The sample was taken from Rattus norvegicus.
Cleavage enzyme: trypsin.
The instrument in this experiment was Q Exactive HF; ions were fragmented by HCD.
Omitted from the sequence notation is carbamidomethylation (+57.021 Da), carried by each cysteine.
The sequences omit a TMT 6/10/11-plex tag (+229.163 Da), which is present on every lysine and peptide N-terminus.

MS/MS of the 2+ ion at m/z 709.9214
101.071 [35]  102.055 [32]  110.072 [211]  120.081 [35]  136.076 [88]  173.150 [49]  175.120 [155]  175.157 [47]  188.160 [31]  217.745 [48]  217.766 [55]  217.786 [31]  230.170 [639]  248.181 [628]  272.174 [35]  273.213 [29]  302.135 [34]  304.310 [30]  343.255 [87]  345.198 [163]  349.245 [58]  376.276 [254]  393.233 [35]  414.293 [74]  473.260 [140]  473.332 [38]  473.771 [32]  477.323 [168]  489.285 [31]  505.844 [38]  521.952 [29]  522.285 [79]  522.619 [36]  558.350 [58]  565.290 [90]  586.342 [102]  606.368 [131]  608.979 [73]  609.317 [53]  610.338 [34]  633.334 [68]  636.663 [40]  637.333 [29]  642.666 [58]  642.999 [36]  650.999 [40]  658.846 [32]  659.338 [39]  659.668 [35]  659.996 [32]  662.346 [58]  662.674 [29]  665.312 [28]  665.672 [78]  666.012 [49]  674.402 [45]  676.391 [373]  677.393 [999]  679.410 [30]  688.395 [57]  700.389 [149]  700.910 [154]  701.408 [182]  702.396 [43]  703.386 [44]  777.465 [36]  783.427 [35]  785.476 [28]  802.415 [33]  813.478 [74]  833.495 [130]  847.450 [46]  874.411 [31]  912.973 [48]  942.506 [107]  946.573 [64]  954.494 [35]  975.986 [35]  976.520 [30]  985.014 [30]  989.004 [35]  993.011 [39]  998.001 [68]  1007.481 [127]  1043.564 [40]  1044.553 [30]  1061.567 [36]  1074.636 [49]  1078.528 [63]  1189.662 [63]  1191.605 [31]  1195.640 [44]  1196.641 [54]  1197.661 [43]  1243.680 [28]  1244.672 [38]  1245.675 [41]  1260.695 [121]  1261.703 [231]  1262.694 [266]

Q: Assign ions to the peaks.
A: 376.276 = y(1), 477.323 = y(2), 606.368 = y(3), 833.495 = y(5), 946.573 = y(6), 1074.636 = y(7), 345.198 = b(1), 473.260 = b(2), 586.342 = b(3), 700.389 = b(4), 813.478 = b(5), 942.506 = b(6), 1043.564 = b(7), 558.350 = a(3), 785.476 = a(5), 700.910 = p-H2O(2+), 701.408 = p-NH3(2+), 101.071 = Imm-Q, 102.055 = Imm-E, 230.170 = tag ion

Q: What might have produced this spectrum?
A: DQINIETK [confident, 99%]

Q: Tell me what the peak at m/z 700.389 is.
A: m/z 700.389 corresponds to b(4), i.e. the first 4 residues (DQIN), charge 1+.

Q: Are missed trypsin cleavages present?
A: No missed sites.

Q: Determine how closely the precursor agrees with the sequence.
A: Computed m/z 709.9164, giving +7.0 ppm error.